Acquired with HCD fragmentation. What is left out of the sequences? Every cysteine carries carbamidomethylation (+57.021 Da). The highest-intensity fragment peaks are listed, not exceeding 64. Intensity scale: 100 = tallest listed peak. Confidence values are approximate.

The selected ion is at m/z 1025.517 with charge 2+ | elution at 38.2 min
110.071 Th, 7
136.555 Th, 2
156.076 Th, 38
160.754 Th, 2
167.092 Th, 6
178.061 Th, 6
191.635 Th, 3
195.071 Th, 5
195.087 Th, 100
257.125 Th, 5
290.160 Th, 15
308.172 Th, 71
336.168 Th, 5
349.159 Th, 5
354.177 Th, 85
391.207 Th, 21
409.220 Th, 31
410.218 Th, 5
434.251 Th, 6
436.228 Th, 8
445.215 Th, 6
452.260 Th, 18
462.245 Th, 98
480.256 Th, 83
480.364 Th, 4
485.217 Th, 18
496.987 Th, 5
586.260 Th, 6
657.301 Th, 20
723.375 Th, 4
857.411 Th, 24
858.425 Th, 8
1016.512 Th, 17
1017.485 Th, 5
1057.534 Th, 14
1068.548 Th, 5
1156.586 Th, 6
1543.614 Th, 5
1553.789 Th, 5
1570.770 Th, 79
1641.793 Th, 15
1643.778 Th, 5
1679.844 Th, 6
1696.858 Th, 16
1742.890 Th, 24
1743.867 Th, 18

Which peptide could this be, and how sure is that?
GHLTAPDTTVTVSIATMPTH
Estimated probability: 99%
Alternative assignments: n/a

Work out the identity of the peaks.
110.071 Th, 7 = immonium H
136.555 Th, 2 = none
156.076 Th, 38 = y1+
160.754 Th, 2 = none
167.092 Th, 6 = a2+
178.061 Th, 6 = none
191.635 Th, 3 = none
195.071 Th, 5 = none
195.087 Th, 100 = b2+
257.125 Th, 5 = y2+
290.160 Th, 15 = b3-H2O+
308.172 Th, 71 = b3+
336.168 Th, 5 = y3-H2O+
349.159 Th, 5 = none
354.177 Th, 85 = y3+
391.207 Th, 21 = b4-H2O+
409.220 Th, 31 = b4+
410.218 Th, 5 = none
434.251 Th, 6 = none
436.228 Th, 8 = none
445.215 Th, 6 = none
452.260 Th, 18 = a5+
462.245 Th, 98 = b5-H2O+
480.256 Th, 83 = b5+
480.364 Th, 4 = none
485.217 Th, 18 = y4+
496.987 Th, 5 = none
586.260 Th, 6 = y5+
657.301 Th, 20 = y6+
723.375 Th, 4 = none
857.411 Th, 24 = y8+
858.425 Th, 8 = none
1016.512 Th, 17 = prec-H2O++
1017.485 Th, 5 = none
1057.534 Th, 14 = y10+
1068.548 Th, 5 = none
1156.586 Th, 6 = none
1543.614 Th, 5 = none
1553.789 Th, 5 = none
1570.770 Th, 79 = y15+
1641.793 Th, 15 = none
1643.778 Th, 5 = none
1679.844 Th, 6 = none
1696.858 Th, 16 = b17+
1742.890 Th, 24 = none
1743.867 Th, 18 = none

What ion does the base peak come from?
m/z 195.087 is labelled b2+, which refers to the first 2 residues (GH), charge 1+.

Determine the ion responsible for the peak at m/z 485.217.
m/z 485.217, ion y4+, the last 4 residues (MPTH), charge 1+.